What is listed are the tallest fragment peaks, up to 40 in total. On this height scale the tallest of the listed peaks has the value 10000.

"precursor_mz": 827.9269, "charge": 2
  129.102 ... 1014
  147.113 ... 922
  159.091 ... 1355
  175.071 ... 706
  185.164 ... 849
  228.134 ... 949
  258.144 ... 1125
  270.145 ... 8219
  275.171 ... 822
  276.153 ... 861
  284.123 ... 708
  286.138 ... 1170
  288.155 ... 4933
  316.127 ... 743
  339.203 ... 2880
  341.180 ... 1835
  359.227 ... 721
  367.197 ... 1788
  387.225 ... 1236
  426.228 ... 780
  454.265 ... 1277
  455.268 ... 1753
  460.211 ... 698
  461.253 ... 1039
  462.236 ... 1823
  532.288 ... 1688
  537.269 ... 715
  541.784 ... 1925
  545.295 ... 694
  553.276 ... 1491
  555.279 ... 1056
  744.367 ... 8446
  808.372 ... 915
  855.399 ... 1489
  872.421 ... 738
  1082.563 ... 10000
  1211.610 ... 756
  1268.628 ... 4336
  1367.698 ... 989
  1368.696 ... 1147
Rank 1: SSIVGEPLQPDAWQK
P(correct): 0.99
Runners-up: none in contention
PTMs: none
Theoretical neutral mass: 1653.8362 Da
Explained intensity: 78%
Cleavages seen: 11 of 14
From protein: Titin (PSYICH_LOCUS13344, A0A9P0D1M7)
Protein positions: 2565-2579
Measured neutral mass: 1653.839 Da
Peaks accounted for: y9 (1082.56), y6 (744.37), b3-18 (270.15), b3 (288.16), y11 (1268.63), int(PLQ) (339.20), y9^2 (541.78), y4 (532.29), y7-17 (855.40), Imm-W (159.09), b4 (387.23), int(VGE) (286.14), y12 iso1 (1368.70), y2-17 (258.14), b6-18 (555.28), y3 (461.25), y1-18 (129.10), y12 (1367.70), y1 (147.11), y2 (275.17), y10 (1211.61), y7 (872.42), a4 (359.23), int(GEP) (284.12), b2 (175.07)

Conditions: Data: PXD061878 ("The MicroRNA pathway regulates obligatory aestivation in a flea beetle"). The sample originates from Psylliodes chrysocephalus. The sample: material: whole body, adult females (pool of 4). The protease here was trypsin. MS instrument: Q Exactive | fragmentation: HCD.